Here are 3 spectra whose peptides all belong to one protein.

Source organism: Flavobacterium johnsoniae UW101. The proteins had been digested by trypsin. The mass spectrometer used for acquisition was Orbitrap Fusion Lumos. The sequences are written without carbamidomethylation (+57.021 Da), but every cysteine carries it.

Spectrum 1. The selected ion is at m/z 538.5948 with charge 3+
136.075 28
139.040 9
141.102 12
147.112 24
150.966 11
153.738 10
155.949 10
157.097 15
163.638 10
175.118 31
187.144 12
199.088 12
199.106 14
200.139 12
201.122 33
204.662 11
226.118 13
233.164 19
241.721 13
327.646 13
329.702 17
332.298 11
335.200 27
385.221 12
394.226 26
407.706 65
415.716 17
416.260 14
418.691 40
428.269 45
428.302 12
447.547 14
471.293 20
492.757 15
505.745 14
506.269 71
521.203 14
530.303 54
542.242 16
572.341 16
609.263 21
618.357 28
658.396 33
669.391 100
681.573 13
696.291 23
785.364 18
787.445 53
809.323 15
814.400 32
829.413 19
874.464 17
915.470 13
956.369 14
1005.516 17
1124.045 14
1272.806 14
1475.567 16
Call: HNDLESMEKNLQR
Confidence: very strong
Peaks accounted for:
* 175.118 = y1
* 329.702 = y5^2
* 385.221 = y6-H2O^2
* 394.226 = y6^2
* 416.260 = y3
* 530.303 = y4
* 609.263 = b5
* 658.396 = y5
* 696.291 = b6
* 787.445 = y6
* 809.323 = b7-H2O
* 956.369 = b8
* 1005.516 = y8

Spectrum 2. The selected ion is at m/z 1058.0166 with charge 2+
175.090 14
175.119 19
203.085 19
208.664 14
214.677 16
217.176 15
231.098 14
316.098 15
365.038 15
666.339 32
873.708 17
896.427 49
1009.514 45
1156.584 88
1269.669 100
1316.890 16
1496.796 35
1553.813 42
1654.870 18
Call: MAEETGGGILFITEGVFGMR
Confidence: very strong
Peaks accounted for:
* 175.090 = a2
* 175.119 = y1
* 203.085 = b2
* 231.098 = internal-ET
* 666.339 = y6
* 896.427 = y8
* 1009.514 = y9
* 1156.584 = y10
* 1269.669 = y11
* 1496.796 = y14
* 1553.813 = y15
* 1654.870 = y16

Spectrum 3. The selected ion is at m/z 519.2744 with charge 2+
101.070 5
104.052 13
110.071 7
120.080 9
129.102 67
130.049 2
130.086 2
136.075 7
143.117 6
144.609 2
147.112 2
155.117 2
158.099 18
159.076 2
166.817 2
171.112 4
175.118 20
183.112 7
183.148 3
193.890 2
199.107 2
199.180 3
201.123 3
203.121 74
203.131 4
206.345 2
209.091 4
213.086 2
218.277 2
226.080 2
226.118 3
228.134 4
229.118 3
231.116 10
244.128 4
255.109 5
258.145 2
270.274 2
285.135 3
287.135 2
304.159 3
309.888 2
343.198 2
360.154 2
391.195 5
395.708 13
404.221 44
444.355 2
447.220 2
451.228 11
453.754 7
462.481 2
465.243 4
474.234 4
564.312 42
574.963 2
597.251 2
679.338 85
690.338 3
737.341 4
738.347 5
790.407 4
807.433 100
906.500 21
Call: MVKDLFER
Confidence: very strong
Peaks accounted for:
* 104.052 = imm(M)
* 120.080 = imm(F)
* 175.118 = y1
* 201.123 = internal-DL-CO
* 203.121 = a2
* 229.118 = internal-DL
* 231.116 = b2
* 244.128 = internal-KD
* 287.135 = y2-NH3
* 304.159 = y2
* 343.198 = internal-VKD
* 395.708 = y6-NH3^2
* 404.221 = y6^2
* 451.228 = y3
* 453.754 = y7^2
* 474.234 = b4
* 564.312 = y4
* 679.338 = y5
* 790.407 = y6-NH3
* 807.433 = y6
* 906.500 = y7

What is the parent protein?
8-amino-7-oxononanoate synthase (Fjoh_2419, A5FH75).

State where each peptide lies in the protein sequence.
MVKDLFER (1-8), HNDLESMEKNLQR (159-171), MAEETGGGILFITEGVFGMR (175-194).

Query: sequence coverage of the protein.
They account for 41 of the protein's 419 residues (10%).